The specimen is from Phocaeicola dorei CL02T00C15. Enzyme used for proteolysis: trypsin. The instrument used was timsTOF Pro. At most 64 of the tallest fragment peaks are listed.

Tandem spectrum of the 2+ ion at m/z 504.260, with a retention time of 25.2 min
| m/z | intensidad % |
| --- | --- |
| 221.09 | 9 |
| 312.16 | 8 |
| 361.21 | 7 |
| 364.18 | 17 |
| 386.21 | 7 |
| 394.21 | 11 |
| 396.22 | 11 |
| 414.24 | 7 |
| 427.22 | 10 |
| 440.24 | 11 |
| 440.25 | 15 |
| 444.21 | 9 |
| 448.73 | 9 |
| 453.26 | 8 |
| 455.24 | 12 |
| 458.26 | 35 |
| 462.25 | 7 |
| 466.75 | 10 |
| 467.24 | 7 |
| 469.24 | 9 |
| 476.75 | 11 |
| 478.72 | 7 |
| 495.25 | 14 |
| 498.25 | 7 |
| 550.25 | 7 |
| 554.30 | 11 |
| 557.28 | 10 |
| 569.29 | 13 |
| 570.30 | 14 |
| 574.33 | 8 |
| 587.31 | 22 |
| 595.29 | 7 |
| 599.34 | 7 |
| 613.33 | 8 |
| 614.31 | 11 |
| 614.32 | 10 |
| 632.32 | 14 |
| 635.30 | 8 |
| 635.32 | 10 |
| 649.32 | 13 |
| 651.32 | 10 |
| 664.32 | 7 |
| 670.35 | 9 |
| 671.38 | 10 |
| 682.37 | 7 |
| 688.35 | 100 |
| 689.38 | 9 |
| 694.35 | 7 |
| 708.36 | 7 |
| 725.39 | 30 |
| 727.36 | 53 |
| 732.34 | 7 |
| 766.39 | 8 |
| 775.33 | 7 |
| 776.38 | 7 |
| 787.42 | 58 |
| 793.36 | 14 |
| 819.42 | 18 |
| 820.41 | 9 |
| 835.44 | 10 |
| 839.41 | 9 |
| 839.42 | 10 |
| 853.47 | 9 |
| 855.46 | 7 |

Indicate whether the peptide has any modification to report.
None.

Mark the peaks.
{"361.21": "y3 +VDK", "458.26": "y4 +P", "587.31": "y5 +E", "688.35": "y6 +T", "787.42": "y7 +V", "394.21": "y7^2+", "221.09": "b2 +GY", "550.25": "b5 +VTE", "440.25": "y4-18", "569.29": "y5-18", "670.35": "y6-18", "467.24": "y8-17^2+", "495.25": "precursor-18^2+", "312.16": "internal PVD", "427.22": "internal VTEP"}

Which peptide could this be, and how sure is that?
GYVTEPVDK (90%)